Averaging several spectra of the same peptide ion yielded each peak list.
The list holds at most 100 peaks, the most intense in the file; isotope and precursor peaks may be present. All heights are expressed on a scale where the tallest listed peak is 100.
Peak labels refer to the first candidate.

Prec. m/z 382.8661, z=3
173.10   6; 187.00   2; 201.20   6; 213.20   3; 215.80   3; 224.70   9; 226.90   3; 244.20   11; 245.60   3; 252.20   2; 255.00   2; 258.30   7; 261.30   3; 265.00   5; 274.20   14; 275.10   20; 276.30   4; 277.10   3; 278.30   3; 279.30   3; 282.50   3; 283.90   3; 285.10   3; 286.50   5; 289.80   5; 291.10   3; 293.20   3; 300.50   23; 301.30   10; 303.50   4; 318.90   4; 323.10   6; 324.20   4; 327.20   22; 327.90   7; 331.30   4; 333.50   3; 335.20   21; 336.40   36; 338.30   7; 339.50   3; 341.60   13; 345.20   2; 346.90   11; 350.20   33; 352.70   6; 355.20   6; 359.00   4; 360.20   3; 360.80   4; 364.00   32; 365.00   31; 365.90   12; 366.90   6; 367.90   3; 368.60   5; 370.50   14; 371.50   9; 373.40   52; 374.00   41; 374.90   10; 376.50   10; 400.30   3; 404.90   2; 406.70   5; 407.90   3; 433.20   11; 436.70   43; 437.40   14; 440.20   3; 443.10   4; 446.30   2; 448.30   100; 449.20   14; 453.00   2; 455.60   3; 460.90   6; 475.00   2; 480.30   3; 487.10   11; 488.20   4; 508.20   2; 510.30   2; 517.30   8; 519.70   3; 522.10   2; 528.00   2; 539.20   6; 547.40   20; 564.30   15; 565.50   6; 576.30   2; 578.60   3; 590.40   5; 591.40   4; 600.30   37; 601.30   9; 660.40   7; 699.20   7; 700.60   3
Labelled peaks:
- 335.20: y2
- 448.30: y3
- 224.70: y3++
- 547.40: y4
- 274.20: y4++
- 660.40: y5
- 436.70: y7++
- 275.10: b2
- 244.20: b4++
- 600.30: b5
- 350.20: b6++
- 487.10: b8++ or b4
- 449.20: y3 13C
- 601.30: b5 13C
Best hit: HHPDLVLC[Carbamidomethyl]R, probability 99%
Intensity explained: 36%
Cleavages seen: 5 of 8
Source protein: Pre-mRNA-splicing factor ini1 (ini1, Q9UTB8)
Location: 4-12
Order taken from the database: P3-D4, C8-R9

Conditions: The sample material stems from Schizosaccharomyces pombe. The experiment used CID for fragmentation. Expect fragment mass errors of up to 0.5 m/z.